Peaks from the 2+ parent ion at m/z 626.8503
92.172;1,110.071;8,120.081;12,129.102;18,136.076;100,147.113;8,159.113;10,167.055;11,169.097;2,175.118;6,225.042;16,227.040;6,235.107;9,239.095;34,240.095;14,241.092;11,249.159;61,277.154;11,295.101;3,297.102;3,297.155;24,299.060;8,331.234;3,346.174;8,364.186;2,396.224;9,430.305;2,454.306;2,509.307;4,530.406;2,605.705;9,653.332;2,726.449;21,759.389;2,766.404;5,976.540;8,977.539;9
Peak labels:
* 129.102 = y1-H2O
* 136.076 = Imm-Y
* 147.113 = y1
* 169.097 = int. PA
* 249.159 = a2
* 277.154 = b2
* 297.155 = int. PAQ
* 331.234 = y3
* 346.174 = b3-H2O
* 364.186 = b3
* 396.224 = int. PAQV
* 430.305 = y4
* 509.307 = int. PAQVL
* 726.449 = y7
* 976.540 = y9
* 977.539 = y9 isotope
Leading candidate: YISYPAQVLAK
Probability: 0.99
Not ruled out: -
Modifications: none | Calculated mass: 1251.6863 Da | Precursor error: -0.2 ppm | Bond coverage: 6 of 10 | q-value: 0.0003 | Precursor neutral mass: 1251.686 Da

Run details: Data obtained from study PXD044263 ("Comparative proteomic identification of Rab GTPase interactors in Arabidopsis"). The sample was taken from Arabidopsis thaliana. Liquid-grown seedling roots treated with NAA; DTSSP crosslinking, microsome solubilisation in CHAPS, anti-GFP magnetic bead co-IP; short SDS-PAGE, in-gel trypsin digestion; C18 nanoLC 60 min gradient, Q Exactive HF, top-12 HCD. Protease for the digest: trypsin.